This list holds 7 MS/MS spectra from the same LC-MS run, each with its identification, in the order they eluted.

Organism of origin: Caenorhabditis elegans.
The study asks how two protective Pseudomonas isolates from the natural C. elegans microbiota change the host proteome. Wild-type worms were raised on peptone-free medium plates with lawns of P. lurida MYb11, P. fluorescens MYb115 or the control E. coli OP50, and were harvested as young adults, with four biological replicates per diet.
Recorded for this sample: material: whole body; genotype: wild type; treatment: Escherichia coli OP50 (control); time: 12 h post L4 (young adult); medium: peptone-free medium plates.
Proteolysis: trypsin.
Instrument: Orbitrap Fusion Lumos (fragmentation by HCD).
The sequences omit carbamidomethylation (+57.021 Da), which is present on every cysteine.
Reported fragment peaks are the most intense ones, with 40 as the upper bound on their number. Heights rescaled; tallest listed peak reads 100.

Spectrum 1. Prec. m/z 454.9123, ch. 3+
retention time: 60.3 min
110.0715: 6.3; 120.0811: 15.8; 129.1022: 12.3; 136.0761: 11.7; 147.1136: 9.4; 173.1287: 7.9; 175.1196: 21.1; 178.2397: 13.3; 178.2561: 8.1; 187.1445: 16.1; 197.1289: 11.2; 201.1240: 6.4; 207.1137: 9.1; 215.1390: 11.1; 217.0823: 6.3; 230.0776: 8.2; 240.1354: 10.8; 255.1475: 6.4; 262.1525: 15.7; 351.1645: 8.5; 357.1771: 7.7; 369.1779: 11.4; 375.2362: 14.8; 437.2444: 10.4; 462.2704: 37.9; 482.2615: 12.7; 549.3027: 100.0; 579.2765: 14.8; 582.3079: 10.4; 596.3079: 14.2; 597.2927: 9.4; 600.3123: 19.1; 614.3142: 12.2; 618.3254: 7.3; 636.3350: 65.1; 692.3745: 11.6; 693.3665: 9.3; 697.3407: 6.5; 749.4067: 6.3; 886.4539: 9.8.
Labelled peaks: 175.1196 y1 +R, 262.1525 y2 +S, 375.2362 y3 +L, 462.2704 y4 +S, 549.3027 y5 +S, 636.3350 y6 +S, 614.3142 b5, 618.3254 y6-H2O, 240.1354 b2-H2O, 369.1779 b3-H2O, 482.2615 b4-H2O, 596.3079 b5-H2O, 597.2927 b5-NH3, 173.1287 internal LS-CO, 201.1240 internal LS, 357.1771 internal ELN
Candidate: EKELNLSSSLSR (confidence 99%)
Chemical formula: C56H99N17O22 | Neutral mass: 1361.715 Da

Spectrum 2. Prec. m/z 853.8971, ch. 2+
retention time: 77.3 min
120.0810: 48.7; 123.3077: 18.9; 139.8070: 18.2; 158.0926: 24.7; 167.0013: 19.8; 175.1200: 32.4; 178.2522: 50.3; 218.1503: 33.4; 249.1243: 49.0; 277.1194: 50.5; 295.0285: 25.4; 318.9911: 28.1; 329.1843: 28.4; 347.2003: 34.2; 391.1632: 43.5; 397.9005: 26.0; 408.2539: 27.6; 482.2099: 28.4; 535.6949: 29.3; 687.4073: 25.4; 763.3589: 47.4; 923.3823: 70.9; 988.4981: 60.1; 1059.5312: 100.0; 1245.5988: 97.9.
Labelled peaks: 218.1503 y2 +AK, 687.4073 y7, 988.4981 y10 +DAD, 1059.5312 y11 +A, 1245.5988 y13 +GE, 277.1194 b2 +FE, 391.1632 b3 +N, 329.1843 y3-H2O, 249.1243 a2, 120.0810 imm. F
Candidate: FENAGEADADAAVVEAK (confidence 90%)
Chemical formula: C72H111N19O29 | Neutral mass: 1705.780 Da

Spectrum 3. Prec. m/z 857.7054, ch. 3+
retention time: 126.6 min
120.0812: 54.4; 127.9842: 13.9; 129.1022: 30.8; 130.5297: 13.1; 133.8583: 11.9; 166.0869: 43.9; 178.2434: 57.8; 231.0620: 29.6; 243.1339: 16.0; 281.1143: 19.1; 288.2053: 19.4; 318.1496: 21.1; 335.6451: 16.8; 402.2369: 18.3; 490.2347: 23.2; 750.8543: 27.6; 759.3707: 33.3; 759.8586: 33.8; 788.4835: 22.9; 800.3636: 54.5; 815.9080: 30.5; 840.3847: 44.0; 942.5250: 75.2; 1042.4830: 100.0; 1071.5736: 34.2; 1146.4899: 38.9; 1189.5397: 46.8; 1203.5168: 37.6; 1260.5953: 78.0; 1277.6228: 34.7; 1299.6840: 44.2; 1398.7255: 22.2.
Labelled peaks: 166.0869 y1 +F, 281.1143 y2 +D, 800.3636 b6, 1042.4830 b8 +LE, 1189.5397 b9 +F, 1260.5953 b10 +A, 759.3707 b12++ +KE, 815.9080 b13++ +L, 1203.5168 b20++, 750.8543 b12-NH3++, 231.0620 internal DD, 243.1339 internal EL, 120.0812 imm. F
Candidate: EREQQELEFAKELADEDDDDF (confidence 90%)
Chemical formula: C108H159N27O46 | Neutral mass: 2570.094 Da
Probably mixed in: AVM(ox)VDLEPTVIDEIR, 2+, precursor 858.45. Ions: 288.2053 y2, 318.1496 b3, 942.5250 y8, 1071.5736 y9, 1299.6840 y11

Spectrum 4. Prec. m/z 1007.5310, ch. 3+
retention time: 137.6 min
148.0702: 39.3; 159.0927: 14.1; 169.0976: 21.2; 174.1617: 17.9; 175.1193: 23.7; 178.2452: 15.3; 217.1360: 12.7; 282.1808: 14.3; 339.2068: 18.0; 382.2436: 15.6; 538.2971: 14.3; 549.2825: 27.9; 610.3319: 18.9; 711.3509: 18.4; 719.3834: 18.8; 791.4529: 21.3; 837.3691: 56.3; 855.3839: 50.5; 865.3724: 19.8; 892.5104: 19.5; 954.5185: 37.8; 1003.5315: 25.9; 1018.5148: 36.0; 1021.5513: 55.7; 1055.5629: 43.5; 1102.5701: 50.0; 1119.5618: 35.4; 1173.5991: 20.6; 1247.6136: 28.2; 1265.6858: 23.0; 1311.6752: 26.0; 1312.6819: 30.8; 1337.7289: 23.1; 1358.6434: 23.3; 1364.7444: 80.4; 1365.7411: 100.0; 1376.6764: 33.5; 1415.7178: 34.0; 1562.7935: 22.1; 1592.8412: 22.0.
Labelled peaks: 175.1193 y1 +R, 549.2825 y4 +QM(ox)V, 719.3834 y6 +AV, 1018.5148 y9 +GNQ, 1119.5618 y10 +T, 1247.6136 y11 +Q, 791.4529 b6, 892.5104 b7 +T, 1021.5513 b8 +E, 1265.6858 b10 +PF, 1364.7444 b11 +V, 954.5185 y9-CH4SO, 1055.5629 y10-CH4SO, 1311.6752 y13-CH4SO, 1358.6434 y13-NH3, 1003.5315 b8-H2O, 282.1808 internal PAL, 339.2068 internal PALG, 538.2971 internal PALGAQ, 159.0927 imm. W, 1312.6819 y13-CH4SO isotope, 1365.7411 b11 isotope
Candidate: LWQLLHTEPFVPALGAQTGNQAVQM(ox)VR (confidence 90%)
Chemical formula: C136H214N38O38S | Neutral mass: 3019.571 Da

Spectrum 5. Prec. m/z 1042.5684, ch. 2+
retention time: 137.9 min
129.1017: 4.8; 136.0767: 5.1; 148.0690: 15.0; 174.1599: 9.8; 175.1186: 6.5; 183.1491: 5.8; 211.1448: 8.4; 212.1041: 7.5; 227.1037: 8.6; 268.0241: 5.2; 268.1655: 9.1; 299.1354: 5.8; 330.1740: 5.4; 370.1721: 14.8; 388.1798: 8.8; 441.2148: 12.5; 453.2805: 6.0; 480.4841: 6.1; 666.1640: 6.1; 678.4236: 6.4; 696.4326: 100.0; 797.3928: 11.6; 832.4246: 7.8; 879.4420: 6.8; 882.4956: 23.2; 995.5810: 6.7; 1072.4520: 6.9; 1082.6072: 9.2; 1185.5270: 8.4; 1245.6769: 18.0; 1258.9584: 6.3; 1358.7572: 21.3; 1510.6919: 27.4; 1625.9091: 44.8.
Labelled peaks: 696.4326 y6, 882.4956 y8 +GE, 995.5810 y9 +L, 1082.6072 y10 +S, 1245.6769 y11 +Y, 1358.7572 y12 +L, 1625.9091 y15 +PAV, 388.1798 b4, 129.1017 y1-H2O, 678.4236 y6-H2O, 370.1721 b4-H2O, 441.2148 b5-H2O, 183.1491 internal PL-CO, 211.1448 internal PL, 227.1037 internal EP, 268.1655 internal PAV, 136.0767 imm. Y
Candidate: ASQTAPAVLYSLGEPPLELK (confidence 90%)
Chemical formula: C95H154N22O30 | Neutral mass: 2083.122 Da

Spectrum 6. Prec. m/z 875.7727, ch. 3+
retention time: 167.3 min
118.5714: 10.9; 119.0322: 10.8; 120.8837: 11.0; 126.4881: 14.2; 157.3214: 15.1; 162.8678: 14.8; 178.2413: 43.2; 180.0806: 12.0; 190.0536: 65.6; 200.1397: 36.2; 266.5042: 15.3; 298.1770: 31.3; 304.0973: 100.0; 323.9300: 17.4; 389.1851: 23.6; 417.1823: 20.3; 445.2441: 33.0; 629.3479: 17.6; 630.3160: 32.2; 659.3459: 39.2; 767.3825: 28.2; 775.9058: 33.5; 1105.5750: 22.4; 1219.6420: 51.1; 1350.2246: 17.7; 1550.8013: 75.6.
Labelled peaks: 630.3160 y5, 767.3825 y6 +H, 1219.6420 y10, 1550.8013 y13 +PFS, 775.9058 y13++, 190.0536 b1 +(ac)-M(ox), 304.0973 b2 +N, 417.1823 b3 +I, 1105.5750 y9-NH3, 389.1851 a3, 298.1770 internal IPS, 445.2441 internal PSLF, 659.3459 internal PSLFVD
Candidate: (ac)-M(ox)NIPSLFVDPFSPLLEHPTEQR (confidence 90%)
Chemical formula: C119H181N29O36S | Neutral mass: 2624.296 Da

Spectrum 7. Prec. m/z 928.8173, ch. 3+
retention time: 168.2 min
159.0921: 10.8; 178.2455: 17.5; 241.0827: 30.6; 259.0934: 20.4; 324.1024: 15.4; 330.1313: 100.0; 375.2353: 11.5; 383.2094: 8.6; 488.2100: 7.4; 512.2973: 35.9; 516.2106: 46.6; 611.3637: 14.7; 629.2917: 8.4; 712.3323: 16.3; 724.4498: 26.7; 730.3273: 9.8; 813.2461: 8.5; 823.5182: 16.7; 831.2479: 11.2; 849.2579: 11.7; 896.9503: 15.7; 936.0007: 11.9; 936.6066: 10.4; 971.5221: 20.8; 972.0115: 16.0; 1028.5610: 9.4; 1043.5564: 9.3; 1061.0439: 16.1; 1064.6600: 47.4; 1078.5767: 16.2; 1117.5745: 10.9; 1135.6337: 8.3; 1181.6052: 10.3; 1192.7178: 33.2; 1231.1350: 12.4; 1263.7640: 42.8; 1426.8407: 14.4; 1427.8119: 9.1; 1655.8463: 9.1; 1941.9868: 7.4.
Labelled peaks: 375.2353 y3 +SLR, 512.2973 y4 +H, 611.3637 y5 +V, 724.4498 y6 +L, 823.5182 y7 +V, 936.6066 y8 +L, 1064.6600 y10 +GA, 1192.7178 y11 +Q, 1263.7640 y12 +A, 1426.8407 y13 +Y, 936.0007 y17++, 1941.9868 y18 +A, 971.5221 y18++, 1078.5767 y20++ +TL, 259.0934 b2 +(ac)-SE, 330.1313 b3 +A, 516.2106 b4 +W, 629.2917 b5 +I, 241.0827 b2-H2O, 712.3323 b6-H2O, 159.0921 imm. W
Candidate: (ac)-SEAWITLATNDNYAQGALVLVHSLR (confidence 99%)
Chemical formula: C124H194N34O39 | Neutral mass: 2783.430 Da